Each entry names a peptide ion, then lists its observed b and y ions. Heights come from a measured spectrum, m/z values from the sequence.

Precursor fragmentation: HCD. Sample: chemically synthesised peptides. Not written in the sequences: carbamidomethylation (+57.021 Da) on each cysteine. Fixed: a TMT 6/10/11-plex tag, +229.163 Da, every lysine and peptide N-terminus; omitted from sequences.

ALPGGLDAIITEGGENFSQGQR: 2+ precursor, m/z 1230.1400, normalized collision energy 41
175.119 | 9 [y1]
301.207 | 100 [b1]
303.178 | 1 [y2]
360.199 | 4 [y3]
414.291 | 38 [b2]
488.258 | 3 [y4]
568.366 | 3 [b4]
575.290 | 4 [y5]
625.387 | 4 [b5]
722.358 | 3 [y6]
738.471 | 1 [b6]
836.401 | 6 [y7]
853.498 | 10 [b7]
924.535 | 6 [b8]
1022.465 | 2 [y9]
1037.619 | 3 [b9]
1079.486 | 9 [y10]
1208.529 | 2 [y11]
1309.577 | 4 [y12]
1422.661 | 3 [y13]
1606.782 | 3 [y15]

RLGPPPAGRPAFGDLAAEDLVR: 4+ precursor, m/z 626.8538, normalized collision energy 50
175.119 | 100 [y1]
193.639 | 37 [b1^2]
194.139 | 7 [y3^2]
250.181 | 2 [b2^2]
274.187 | 11 [y2]
278.692 | 20 [b3^2]
327.218 | 43 [b4^2]
375.745 | 24 [b5^2]
386.271 | 23 [b1]
387.271 | 64 [y3]
424.271 | 11 [b6^2]
459.790 | 9 [b7^2]
488.301 | 8 [b8^2]
499.355 | 4 [b2]
502.298 | 19 [y4]
540.305 | 22 [b14^3]
556.377 | 11 [b3]
566.351 | 4 [b9^2]
578.000 | 4 [b15^3]
601.679 | 2 [b16^3]
631.341 | 10 [y5]
653.430 | 3 [b4]
702.378 | 14 [y6]
752.441 | 3 [b13^2]
773.415 | 17 [y7]
809.954 | 27 [b14^2]
866.496 | 3 [b15^2]
886.499 | 22 [y8]
902.015 | 3 [b16^2]
975.594 | 5 [b8]
1001.526 | 3 [y9]
1058.548 | 8 [y10]
1059.568 | 5 [b19^2]
1205.616 | 4 [y11]
1373.706 | 9 [y13]

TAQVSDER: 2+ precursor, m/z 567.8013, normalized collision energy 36
175.119 | 29 [y1]
304.162 | 100 [y2]
331.218 | 8 [b1]
402.255 | 8 [b2]
506.221 | 2 [y4]
530.314 | 17 [b3]
629.382 | 9 [b4]
716.414 | 2 [b5]
804.385 | 10 [y7]
831.441 | 63 [b6]
960.484 | 8 [b7]

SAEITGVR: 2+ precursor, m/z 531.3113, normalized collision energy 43
175.119 | 94 [y1]
274.187 | 4 [y2]
317.202 | 20 [b1]
331.209 | 11 [y3]
388.239 | 22 [b2]
432.257 | 10 [y4]
517.282 | 100 [b3]
545.341 | 23 [y5]
630.366 | 26 [b4]
674.383 | 5 [y6]
731.414 | 14 [b5]
745.420 | 10 [y7]
788.435 | 31 [b6]

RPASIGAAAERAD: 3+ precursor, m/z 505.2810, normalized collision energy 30
134.045 | 19 [y1]
193.639 | 21 [b1^2]
205.082 | 29 [y2]
277.684 | 13 [b3^2]
281.135 | 4 [y5^2]
316.654 | 12 [y6^2]
321.200 | 54 [b4^2]
352.172 | 6 [y7^2]
361.183 | 42 [y3]
377.742 | 27 [b5^2]
380.683 | 4 [y8^2]
386.271 | 10 [b1]
406.253 | 37 [b6^2]
441.772 | 56 [b7^2]
477.290 | 90 [b8^2]
490.226 | 29 [y4]
512.809 | 100 [b9^2]
561.263 | 67 [y5]
577.330 | 73 [b10^2]
632.300 | 60 [y6]
641.393 | 10 [b4]
703.337 | 25 [y7]
760.358 | 81 [y8]
811.499 | 4 [b6]
873.442 | 12 [y9]
882.536 | 4 [b7]
960.474 | 4 [y10]
1128.564 | 6 [y12]

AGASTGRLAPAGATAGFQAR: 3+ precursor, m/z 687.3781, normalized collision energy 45
120.081 | 69 [imm F]
175.119 | 87 [y1]
246.156 | 15 [y2]
301.207 | 23 [b1]
358.229 | 15 [b2]
374.215 | 8 [y3]
415.738 | 46 [b7^2]
429.266 | 32 [b3]
472.280 | 6 [b8^2]
507.798 | 15 [b9^2]
516.298 | 33 [b4]
521.283 | 5 [y4]
523.773 | 3 [y11^2]
556.325 | 3 [b10^2]
559.291 | 1 [y12^2]
578.305 | 17 [y5]
591.843 | 11 [b11^2]
617.346 | 23 [b5]
620.354 | 30 [b12^2]
649.342 | 20 [y6]
655.873 | 29 [b13^2]
674.367 | 18 [b6]
693.884 | 2 [y14^2]
706.396 | 30 [b14^2]
722.394 | 4 [y15^2]
741.915 | 22 [b15^2]
750.389 | 19 [y7]
770.426 | 58 [b16^2]
772.918 | 3 [y16^2]
816.434 | 4 [y17^2]
821.426 | 10 [y8]
830.468 | 15 [b7]
843.960 | 6 [b17^2]
851.953 | 3 [y18^2]
878.448 | 35 [y9]
880.464 | 12 [y19^2]
907.989 | 5 [b18^2]
943.508 | 11 [b19^2]
949.485 | 32 [y10]
1014.589 | 3 [b9]
1046.538 | 100 [y11]
1117.575 | 33 [y12]
1230.659 | 23 [y13]
1310.738 | 2 [b13]
1386.760 | 2 [y14]
1539.844 | 2 [b16]
1702.898 | 2 [y18]

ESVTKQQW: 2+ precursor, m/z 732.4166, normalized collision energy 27
205.097 | 2 [y1]
333.156 | 3 [y2]
359.213 | 27 [b1]
446.245 | 12 [b2]
461.214 | 2 [y3]
502.313 | 14 [b5^2]
545.313 | 16 [b3]
566.342 | 32 [b6^2]
630.372 | 100 [b7^2]
646.361 | 11 [b4]
818.472 | 13 [y4]
919.520 | 19 [y5]
1003.619 | 7 [b5]
1018.588 | 9 [y6]
1105.620 | 30 [y7]
1131.677 | 5 [b6]

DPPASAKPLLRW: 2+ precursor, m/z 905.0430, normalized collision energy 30
345.197 | 29 [b1]
442.250 | 2 [b2]
684.419 | 7 [y5]
724.948 | 2 [b10^2]
732.948 | 100 [y11^2]
802.998 | 3 [b11^2]
1367.836 | 2 [y10]
1464.889 | 16 [y11]

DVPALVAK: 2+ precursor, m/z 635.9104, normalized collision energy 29
345.197 | 31 [b1]
376.276 | 12 [y1]
414.281 | 1 [y6^2]
444.266 | 80 [b2]
447.313 | 18 [y2]
463.815 | 3 [y7^2]
541.318 | 2 [b3]
546.381 | 14 [y3]
612.355 | 7 [b4]
659.465 | 9 [y4]
725.440 | 13 [b5]
730.502 | 6 [y5]
824.508 | 14 [b6]
827.555 | 100 [y6]
895.545 | 7 [b7]
926.624 | 17 [y7]

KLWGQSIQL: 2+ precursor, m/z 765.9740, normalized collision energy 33
132.102 | 1 [y1]
260.160 | 16 [y2]
373.245 | 2 [y3]
472.310 | 5 [b4^2]
536.339 | 31 [b5^2]
579.855 | 100 [b6^2]
587.428 | 10 [b1]
636.397 | 65 [b7^2]
700.427 | 73 [b8^2]
886.591 | 4 [b3]
943.613 | 2 [b4]
1071.672 | 5 [b5]
1158.703 | 7 [b6]
1271.788 | 5 [b7]

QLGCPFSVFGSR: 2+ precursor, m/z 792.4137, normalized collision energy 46
175.119 | 28 [y1]
262.151 | 6 [y2]
319.172 | 7 [y3]
358.229 | 100 [b1]
466.241 | 10 [y4]
471.313 | 41 [b2]
528.334 | 26 [b3]
565.309 | 5 [y5]
688.365 | 45 [b4]
785.418 | 1 [b5]
799.410 | 2 [y7]
896.462 | 11 [y8]
932.486 | 5 [b6]
1019.518 | 3 [b7]
1056.493 | 2 [y9]
1113.515 | 5 [y10]
1118.587 | 1 [b8]
1226.599 | 3 [y11]